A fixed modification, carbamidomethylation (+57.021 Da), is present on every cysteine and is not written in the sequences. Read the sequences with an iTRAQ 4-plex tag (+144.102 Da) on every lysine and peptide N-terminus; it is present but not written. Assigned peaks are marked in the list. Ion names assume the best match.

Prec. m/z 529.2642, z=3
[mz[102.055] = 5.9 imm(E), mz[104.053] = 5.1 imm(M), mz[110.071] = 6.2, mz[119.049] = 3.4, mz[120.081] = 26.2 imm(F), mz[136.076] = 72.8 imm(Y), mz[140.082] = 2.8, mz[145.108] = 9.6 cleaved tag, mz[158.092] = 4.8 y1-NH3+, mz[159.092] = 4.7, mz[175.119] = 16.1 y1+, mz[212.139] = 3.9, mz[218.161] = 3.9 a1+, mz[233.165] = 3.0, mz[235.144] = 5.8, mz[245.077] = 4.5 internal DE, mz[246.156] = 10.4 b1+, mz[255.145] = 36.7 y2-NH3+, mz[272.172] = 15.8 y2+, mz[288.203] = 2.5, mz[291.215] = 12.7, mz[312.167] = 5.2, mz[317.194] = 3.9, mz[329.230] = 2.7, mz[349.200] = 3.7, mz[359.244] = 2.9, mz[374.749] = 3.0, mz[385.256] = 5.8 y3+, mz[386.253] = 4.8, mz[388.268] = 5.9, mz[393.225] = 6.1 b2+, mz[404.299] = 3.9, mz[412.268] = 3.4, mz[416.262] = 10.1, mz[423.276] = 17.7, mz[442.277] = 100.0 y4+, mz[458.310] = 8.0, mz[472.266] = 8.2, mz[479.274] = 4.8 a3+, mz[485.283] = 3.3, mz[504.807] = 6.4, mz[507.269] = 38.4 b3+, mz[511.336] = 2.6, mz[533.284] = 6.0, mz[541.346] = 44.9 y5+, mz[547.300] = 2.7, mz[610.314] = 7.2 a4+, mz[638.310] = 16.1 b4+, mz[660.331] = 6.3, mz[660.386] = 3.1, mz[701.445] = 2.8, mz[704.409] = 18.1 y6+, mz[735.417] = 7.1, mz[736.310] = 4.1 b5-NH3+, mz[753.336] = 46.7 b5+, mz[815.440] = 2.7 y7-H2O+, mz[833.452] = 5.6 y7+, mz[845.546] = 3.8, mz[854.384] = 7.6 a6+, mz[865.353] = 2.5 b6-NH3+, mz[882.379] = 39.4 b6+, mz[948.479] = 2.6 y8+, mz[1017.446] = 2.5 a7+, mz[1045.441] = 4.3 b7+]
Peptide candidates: {"TFNMDEYVGLPR": "99%"}
Modifications: only the fixed ones; Monoisotopic mass: 1584.7728 Da; Error: -1.3 ppm; Residues the ladder does not order: none

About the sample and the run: The analysed material came from Mus musculus. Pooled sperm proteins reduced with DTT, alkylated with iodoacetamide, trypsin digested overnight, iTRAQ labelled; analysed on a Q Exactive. The sample: material: sperm; itraq mix: Cmtm4 knockout and wild type. Digested with trypsin. The instrument was Q Exactive.